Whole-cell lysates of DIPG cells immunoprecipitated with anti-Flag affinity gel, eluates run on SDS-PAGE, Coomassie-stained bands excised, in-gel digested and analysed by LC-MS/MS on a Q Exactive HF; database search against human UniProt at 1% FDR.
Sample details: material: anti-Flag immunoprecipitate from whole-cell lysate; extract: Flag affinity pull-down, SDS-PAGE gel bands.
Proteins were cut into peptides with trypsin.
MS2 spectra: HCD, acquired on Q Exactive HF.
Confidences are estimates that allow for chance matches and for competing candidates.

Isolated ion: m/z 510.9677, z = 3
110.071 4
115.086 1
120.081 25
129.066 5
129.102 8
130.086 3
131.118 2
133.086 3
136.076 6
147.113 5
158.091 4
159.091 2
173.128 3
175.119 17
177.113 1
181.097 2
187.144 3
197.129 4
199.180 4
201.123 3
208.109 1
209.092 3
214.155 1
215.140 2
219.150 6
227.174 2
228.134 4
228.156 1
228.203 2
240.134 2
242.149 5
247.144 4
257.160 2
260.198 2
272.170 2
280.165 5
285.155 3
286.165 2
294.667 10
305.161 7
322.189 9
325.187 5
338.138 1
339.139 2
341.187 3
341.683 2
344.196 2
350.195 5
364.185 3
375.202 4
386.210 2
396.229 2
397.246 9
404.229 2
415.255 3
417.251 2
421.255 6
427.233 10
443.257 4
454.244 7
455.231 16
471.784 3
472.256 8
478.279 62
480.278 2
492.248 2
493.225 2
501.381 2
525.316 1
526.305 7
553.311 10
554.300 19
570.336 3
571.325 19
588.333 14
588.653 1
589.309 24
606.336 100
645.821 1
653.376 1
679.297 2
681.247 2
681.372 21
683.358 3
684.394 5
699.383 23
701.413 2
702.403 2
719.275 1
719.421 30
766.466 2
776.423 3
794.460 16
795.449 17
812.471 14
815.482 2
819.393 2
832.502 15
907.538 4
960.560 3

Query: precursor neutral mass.
Computed: 1529.881 Da. Method: (m/z − 1.00728) × 3.

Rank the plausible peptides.
QPVFVQLLQGVFR (prob. 99%)

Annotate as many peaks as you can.
immonium F = 120.081; y1-NH3 = 158.091; y1 = 175.119; internal PV = 197.129; internal LL-CO = 199.180; b2-H2O = 208.109; b2-NH3 = 209.092; internal QL-CO = 214.155; internal VF-CO = 219.150; internal LL = 227.174; internal VQ = 228.134; internal QL = 242.149; internal VF = 247.144; internal QGV = 285.155; y2-NH3 = 305.161; y2 = 322.189; b3 = 325.187; internal PVF = 344.196; internal FVQ = 375.202; y3-NH3 = 404.229; y3 = 421.255; b4-H2O = 454.244; b4-NH3 = 455.231; b4 = 472.256; y4 = 478.279; b5-H2O = 553.311; b5-NH3 = 554.300; b5 = 571.325; y5-NH3 = 589.309; y5 = 606.336; b6-H2O = 681.372; b6 = 699.383; y6-NH3 = 702.403; y6 = 719.421; b7-H2O = 794.460; b7-NH3 = 795.449; b7 = 812.471; y7-NH3 = 815.482; y7 = 832.502; b8-H2O = 907.538; y8 = 960.560

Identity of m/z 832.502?
Identity of m/z 832.502: y7 - the last 7 residues (LLQGVFR), charge 1+.

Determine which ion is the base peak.
Assignment for m/z 606.336: y5, i.e. the last 5 residues (QGVFR), charge 1+.